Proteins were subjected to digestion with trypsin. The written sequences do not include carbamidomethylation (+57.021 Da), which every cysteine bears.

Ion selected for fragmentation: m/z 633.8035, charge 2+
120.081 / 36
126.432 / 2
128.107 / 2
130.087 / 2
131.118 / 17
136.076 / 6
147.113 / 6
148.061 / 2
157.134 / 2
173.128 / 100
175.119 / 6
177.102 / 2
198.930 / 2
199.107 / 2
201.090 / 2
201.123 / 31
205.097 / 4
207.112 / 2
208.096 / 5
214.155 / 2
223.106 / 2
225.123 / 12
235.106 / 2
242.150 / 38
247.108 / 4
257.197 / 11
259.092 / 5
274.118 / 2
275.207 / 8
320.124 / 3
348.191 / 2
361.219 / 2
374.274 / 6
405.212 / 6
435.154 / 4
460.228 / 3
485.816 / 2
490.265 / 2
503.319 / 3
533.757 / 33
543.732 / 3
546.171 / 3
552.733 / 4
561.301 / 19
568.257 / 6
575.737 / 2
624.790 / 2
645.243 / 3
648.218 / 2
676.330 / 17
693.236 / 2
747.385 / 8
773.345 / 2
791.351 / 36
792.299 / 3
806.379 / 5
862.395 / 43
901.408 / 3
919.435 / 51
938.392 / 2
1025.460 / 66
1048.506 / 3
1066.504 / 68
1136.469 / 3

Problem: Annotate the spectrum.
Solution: 175.119 -> y1, 361.219 -> y3, 490.265 -> y4, 561.301 -> y5, 676.330 -> y6, 791.351 -> y7, 862.395 -> y8, 1025.460 -> y9, 242.150 -> b2, 405.212 -> b3, 773.345 -> y7-H2O, 1136.469 -> y10-NH3, 568.257 -> y10-H2O++, 225.123 -> b2-NH3, 214.155 -> a2, 624.790 -> precursor-H2O++, 136.076 -> imm Y

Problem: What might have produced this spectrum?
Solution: IQYAN(deam)DAESVR
Chance of being right: 99%